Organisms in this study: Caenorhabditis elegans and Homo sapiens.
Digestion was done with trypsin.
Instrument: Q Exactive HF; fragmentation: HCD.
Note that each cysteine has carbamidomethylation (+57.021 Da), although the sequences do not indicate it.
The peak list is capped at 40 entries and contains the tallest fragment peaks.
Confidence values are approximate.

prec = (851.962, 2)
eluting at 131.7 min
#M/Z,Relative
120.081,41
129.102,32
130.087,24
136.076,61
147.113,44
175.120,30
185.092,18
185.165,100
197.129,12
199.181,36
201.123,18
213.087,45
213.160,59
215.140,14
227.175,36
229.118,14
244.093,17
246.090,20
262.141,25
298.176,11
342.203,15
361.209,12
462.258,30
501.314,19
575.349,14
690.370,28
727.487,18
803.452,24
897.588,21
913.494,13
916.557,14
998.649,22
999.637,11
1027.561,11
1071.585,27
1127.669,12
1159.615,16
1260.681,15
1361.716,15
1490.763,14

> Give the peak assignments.
129.102 y1-H2O, 130.087 y1-NH3, 147.113 y1, 185.165 a2, 197.129 int IT-H2O, 199.181 int LI-CO, 201.123 int TV, 213.160 b2, 215.140 int IT, 227.175 int LI, 229.118 int VE, 244.093 int DQ, 262.141 y2, 342.203 b3, 361.209 y3, 462.258 y4, 575.349 y5, 690.370 y6, 803.452 y7, 1027.561 y9-NH3, 1159.615 y10, 1260.681 y11, 1361.716 y12, 1490.763 y13

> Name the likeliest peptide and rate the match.
LVETTDQLIDITVDK
Confidence: 99%

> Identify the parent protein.
SET domain-containing protein (CELE_ZK1053.4, O45995, Caenorhabditis elegans), residues 111 to 125.

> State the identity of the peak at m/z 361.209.
That's y3 at m/z 361.209, in other words the last 3 residues (VDK), charge 1+.

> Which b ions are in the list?
b2 and b3.